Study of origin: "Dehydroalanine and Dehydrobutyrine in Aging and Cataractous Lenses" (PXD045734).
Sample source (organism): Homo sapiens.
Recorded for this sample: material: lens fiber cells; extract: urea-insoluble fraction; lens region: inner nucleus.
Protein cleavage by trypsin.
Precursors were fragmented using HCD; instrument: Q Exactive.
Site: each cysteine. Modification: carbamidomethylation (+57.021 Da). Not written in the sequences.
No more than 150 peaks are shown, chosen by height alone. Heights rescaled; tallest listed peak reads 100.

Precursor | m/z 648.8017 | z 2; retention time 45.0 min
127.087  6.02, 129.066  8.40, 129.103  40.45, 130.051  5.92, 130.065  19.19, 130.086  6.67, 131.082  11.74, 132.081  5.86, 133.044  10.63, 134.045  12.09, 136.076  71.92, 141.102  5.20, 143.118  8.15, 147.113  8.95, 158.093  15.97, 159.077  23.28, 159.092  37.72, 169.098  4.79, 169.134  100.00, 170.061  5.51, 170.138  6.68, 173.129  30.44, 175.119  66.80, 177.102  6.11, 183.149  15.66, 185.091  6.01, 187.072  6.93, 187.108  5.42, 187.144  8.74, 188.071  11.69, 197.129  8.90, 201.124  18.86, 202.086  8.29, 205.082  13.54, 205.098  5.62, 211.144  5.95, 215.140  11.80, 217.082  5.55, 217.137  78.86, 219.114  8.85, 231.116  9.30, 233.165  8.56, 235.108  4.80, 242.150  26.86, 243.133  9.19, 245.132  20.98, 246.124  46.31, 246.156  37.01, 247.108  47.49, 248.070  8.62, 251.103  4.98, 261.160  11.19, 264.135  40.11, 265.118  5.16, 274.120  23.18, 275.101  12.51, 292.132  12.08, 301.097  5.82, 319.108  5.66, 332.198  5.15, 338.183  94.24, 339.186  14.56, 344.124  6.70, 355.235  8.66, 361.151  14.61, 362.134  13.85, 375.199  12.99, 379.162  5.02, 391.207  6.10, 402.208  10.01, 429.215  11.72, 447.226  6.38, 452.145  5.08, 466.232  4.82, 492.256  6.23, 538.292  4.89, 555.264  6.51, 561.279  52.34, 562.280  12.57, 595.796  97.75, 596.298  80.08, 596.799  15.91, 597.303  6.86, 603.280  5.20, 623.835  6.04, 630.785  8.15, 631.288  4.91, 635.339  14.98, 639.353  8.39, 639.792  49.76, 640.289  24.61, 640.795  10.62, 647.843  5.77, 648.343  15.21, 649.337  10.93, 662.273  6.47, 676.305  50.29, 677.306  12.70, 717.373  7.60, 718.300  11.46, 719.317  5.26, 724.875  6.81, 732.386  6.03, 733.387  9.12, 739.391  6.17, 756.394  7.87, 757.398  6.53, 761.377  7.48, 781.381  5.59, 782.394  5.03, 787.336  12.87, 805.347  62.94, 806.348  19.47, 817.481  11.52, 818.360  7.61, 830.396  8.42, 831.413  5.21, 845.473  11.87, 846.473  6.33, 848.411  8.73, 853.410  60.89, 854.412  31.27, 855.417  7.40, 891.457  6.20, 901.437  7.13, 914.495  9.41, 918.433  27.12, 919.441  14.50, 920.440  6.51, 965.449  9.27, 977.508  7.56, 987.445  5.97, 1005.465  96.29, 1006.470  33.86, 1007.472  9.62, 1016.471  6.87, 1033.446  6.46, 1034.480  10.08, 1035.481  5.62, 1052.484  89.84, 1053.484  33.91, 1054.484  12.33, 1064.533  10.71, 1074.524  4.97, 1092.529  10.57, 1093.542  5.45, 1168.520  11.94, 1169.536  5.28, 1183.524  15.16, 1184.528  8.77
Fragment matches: 175.119 -> y1 +R, 246.156 -> y2 +A, 375.199 -> y3 +E, 561.279 -> y4 +W, 676.305 -> y5 +N[+0.9840], 805.347 -> y6 +Q[+0.9840], 918.433 -> y7 +L, 1005.465 -> y8 +S, 1168.520 -> y9 +Y, 292.132 -> b2 +QY, 379.162 -> b3 +S, 158.093 -> y1-NH3, 787.336 -> y6-H2O, 274.120 -> b2-H2O, 275.101 -> b2-NH3, 361.151 -> b3-H2O, 362.134 -> b3-NH3, 603.280 -> b5-H2O, 718.300 -> b6-H2O, 264.135 -> a2, 639.792 -> parent-H2O++, 136.076 -> imm. Y, 159.092 -> imm. W, 562.280 -> y4 M+1, 640.289 -> parent-H2O++ M+1, 640.795 -> parent-H2O++ M+2, 677.306 -> y5 M+1, 806.348 -> y6 M+1, 919.441 -> y7 M+1, 920.440 -> y7 M+2, 1006.470 -> y8 M+1, 1007.472 -> y8 M+2
Proposed sequence: QYSLQ[+0.9840]N[+0.9840]WEAR
Conf.: 0.99
Modifications: deamidation on Q5 and deamidation on N6
Intensity explained: 34%
Bond coverage: 9 of 9
Source protein: Glutathione synthetase (GSS, P48637)
Position in protein: 274-283
Measured neutral mass: 1295.589 Da
Residues whose order the peaks leave open: none